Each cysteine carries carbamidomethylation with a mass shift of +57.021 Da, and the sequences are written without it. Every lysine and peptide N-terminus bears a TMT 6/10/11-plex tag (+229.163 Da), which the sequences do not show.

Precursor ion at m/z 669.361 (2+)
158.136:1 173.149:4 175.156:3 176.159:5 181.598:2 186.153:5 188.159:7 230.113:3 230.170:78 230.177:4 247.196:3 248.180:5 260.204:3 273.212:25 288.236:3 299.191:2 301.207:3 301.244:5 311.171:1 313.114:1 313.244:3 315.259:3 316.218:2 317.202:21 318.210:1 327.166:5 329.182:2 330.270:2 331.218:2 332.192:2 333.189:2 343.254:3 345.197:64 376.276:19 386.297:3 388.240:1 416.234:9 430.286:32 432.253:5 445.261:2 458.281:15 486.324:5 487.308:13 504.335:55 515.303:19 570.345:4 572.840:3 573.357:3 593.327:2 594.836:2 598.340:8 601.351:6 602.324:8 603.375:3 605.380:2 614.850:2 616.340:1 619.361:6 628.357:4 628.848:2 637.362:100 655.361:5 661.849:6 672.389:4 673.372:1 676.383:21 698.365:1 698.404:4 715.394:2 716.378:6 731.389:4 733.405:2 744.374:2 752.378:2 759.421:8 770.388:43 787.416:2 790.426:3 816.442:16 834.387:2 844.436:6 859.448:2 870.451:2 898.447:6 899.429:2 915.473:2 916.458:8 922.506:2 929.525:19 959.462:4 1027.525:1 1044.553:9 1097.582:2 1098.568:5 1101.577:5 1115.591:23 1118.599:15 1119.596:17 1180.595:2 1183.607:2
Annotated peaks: 230.170 is intact tag, 317.202 is a1, 345.197 is b1, 376.276 is y1, 430.286 is a2, 458.281 is b2, 486.324 is y2-H2O, 487.308 is a3, 504.335 is y2, 515.303 is b3, 598.340 is b4-CH4SO, 601.351 is y3-H2O, 619.361 is y3, 637.362 is prec-CH4SO++, 655.361 is b5-CH4SO, 676.383 is y4, 759.421 is y5-CH4SO, 770.388 is b6-CH4SO, 816.442 is y6-CH4SO, 834.387 is b6, 898.447 is b7-CH4SO, 929.525 is y7-CH4SO
Peptide matches:
1) DLGM(ox)GDQK: confident, 99%
Modifications: oxidation on M4
Theoretical neutral mass: 1336.7062 Da
Share of listed intensity explained: 64%
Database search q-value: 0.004
From protein: Sodium/hydrogen exchanger (Slc9a7, A0ABK0LXD6)
Protein positions: 704-711
Order taken from the database: none

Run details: Sample source (organism): Rattus norvegicus. Experimental condition: material: whole brain. The protease here was trypsin. Acquisition details: instrument Orbitrap Fusion, fragmentation HCD.